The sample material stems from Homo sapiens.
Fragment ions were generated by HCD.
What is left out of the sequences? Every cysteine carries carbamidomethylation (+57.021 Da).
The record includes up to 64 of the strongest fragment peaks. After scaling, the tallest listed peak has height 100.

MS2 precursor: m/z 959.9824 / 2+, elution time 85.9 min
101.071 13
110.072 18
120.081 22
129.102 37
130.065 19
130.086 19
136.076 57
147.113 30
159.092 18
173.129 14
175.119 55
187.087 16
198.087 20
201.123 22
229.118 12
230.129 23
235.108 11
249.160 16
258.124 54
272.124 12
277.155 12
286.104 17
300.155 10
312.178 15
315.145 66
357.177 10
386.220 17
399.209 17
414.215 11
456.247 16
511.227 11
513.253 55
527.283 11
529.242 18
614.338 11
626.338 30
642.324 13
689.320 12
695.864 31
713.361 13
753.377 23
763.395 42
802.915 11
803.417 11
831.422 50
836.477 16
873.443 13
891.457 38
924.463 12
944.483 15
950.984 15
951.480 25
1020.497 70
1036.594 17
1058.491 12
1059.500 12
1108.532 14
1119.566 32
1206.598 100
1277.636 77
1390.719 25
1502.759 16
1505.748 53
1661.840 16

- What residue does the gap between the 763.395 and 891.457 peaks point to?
  Peak-to-peak difference 128.062; matches glutamine (Q), residue mass 128.059.

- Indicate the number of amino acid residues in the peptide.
  Peptide length = 17 residues.

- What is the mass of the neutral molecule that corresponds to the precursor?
  It comes to 1917.950 Da, via (m/z − 1.00728) × 2.

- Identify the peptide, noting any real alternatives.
  AWGVDLASVEQHINSHR [confident, 99%]

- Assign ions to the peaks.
  101.07 imm Q; 110.07 imm H; 159.09 imm W; 175.12 y1; 201.12 internal DL-CO; 229.12 internal DL; 230.13 a2; 258.12 b2; 272.12 internal GVD; 300.16 internal DLA; 312.18 y2; 315.15 b3; 357.18 internal VEQ; 386.22 a4; 399.21 y3; 414.22 b4; 511.23 b5-H2O; 513.25 y4; 529.24 b5; 626.34 y5; 642.32 b6; 695.86 y12++; 713.36 b7; 753.38 y13++; 763.40 y6; 802.92 y14++; 803.42 y14++ isotope; 831.42 y15++; 873.44 y7-H2O; 891.46 y7; 924.46 y16++; 1020.50 y8; 1119.57 y9; 1206.60 y10; 1277.64 y11; 1390.72 y12; 1505.75 y13; 1661.84 y15